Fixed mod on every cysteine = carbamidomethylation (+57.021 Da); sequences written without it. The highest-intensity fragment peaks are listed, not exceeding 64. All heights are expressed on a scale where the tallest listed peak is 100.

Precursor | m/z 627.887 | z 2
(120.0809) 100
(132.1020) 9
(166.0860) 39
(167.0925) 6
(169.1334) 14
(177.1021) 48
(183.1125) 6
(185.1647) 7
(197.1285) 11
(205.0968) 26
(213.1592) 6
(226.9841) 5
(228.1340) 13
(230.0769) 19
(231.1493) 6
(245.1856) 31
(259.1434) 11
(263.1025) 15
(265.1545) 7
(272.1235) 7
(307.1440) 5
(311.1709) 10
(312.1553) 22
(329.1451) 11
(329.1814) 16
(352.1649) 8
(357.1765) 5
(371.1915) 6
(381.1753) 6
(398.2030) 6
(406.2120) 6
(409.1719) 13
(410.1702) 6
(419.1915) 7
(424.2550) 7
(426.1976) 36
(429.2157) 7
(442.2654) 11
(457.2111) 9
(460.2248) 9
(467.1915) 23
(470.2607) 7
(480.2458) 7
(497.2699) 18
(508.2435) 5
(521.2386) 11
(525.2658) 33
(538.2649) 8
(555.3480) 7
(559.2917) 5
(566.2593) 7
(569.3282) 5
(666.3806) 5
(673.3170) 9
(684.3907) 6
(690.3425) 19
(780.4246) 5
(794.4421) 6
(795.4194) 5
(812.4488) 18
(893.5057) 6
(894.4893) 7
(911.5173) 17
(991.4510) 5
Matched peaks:
132.1020  y_1 +L
245.1856  y_2 +I
228.1340  b_2 +IN
329.1814  b_3 +T
442.2654  b_4 +I
555.3480  b_5 +L
684.3907  b_6 +E
812.4488  b_7 +Q
911.5173  b_8 +V
311.1709  b_3-H2O
312.1553  b_3-NH3
424.2550  b_4-H2O
666.3806  b_6-H2O
794.4421  b_7-H2O
795.4194  b_7-NH3
893.5057  b_8-H2O
894.4893  b_8-NH3
357.1765  internal EQV
371.1915  internal LEQ
470.2607  internal LEQV
Best match: INTILEQVVIL
Assignment confidence: 0.99
Other contenders: none close
Modified residues: none | Explained intensity: 26% | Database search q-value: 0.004 | Termini: one end was not made by the enzyme

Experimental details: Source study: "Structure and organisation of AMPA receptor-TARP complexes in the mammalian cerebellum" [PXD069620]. This sample is of Sus scrofa domesticus origin. Experimental condition: material: cerebellar synaptosome AMPA receptor complexes; treatment: GluA4 nanobody (Nb74) pull-down. Proteins were digested with trypsin. These are HCD spectra acquired on Q Exactive Plus.